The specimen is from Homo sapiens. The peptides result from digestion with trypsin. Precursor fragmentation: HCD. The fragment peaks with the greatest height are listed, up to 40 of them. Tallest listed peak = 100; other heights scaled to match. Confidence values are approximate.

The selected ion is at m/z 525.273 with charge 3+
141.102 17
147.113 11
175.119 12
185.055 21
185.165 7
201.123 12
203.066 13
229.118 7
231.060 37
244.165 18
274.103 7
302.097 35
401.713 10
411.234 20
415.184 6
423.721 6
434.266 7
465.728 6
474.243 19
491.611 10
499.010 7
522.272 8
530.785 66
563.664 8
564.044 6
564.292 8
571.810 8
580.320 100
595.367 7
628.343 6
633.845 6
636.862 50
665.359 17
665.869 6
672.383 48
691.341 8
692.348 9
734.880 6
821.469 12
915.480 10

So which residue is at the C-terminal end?
Residue: arginine (R).

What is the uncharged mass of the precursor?
By the relation M = (m/z − 1.00728) × 3, M is 1572.797 Da.

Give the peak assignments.
y1	175.119
y6^2	423.721
y7^2	474.243
y8^2	530.785
y9^2	580.320
y10^2	636.862
y11^2	672.383
b2	231.060
b3	302.097
b4	415.184
y5-NH3	692.348
y7-NH3^2	465.728
y8-NH3^2	522.272
y9-NH3^2	571.810
y10-NH3^2	628.343
b12-H2O^2	691.341
a2	203.066
a3	274.103

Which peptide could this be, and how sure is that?
DDALVITHYNRTR [secure]

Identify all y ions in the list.
y1, y6, y7, y8, y9, y10 and y11.

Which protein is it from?
Zinc finger protein ZPR1 (ZPR1, O75312), residues 214 to 226.